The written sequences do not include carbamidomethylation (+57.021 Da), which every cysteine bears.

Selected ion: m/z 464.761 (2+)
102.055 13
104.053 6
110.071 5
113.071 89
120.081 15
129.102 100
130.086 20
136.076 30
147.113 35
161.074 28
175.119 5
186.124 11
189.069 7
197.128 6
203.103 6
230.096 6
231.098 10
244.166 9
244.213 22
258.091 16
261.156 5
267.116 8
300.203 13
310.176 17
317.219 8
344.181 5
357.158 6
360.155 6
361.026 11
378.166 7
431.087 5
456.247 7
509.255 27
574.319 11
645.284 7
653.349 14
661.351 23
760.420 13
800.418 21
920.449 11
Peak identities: 147.113 (y1); 310.176 (y2); 653.349 (y5); 800.418 (y6); 129.102 (y1-H2O); 130.086 (y1-NH3); 456.247 (prec-NH3^2); 344.181 (int. TEI); 360.155 (int. FTE-H2O); 378.166 (int. FTE); 102.055 (immonium E); 120.081 (immonium F); 136.076 (immonium Y)
Rank 1: KFTEIYK (confident)
Modified residues: none
Molecular formula: C45H69N9O12
Intensity explained: 44%
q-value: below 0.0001
Organism: Entamoeba histolytica
Observed mass: 927.507 Da
Stretches of unproven order: T3-I5
Likely also present: GMGKPCVSGAEGIK (3+), giving 189.069 (b2); 317.219 (y3); 574.319 (y6); 661.351 (y7); 760.420 (y8); 920.449 (y9)

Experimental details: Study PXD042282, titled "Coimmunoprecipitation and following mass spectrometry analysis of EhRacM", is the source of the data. The biological source of the sample is Entamoeba histolytica HM-1:IMSS. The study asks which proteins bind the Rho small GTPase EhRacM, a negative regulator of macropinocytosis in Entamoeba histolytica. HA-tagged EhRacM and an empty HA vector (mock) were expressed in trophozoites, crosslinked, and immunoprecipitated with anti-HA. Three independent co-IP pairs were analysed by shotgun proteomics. Conditions of this sample: strain: HM-1:IMSS; material: trophozoites; genotype: empty vector (pEhEx-HA mock); treatment: DSP crosslinking; medium: BIS medium; extract: anti-HA co-immunoprecipitation eluate. Enzymatic digestion was performed using trypsin. Recorded on Orbitrap Fusion Lumos.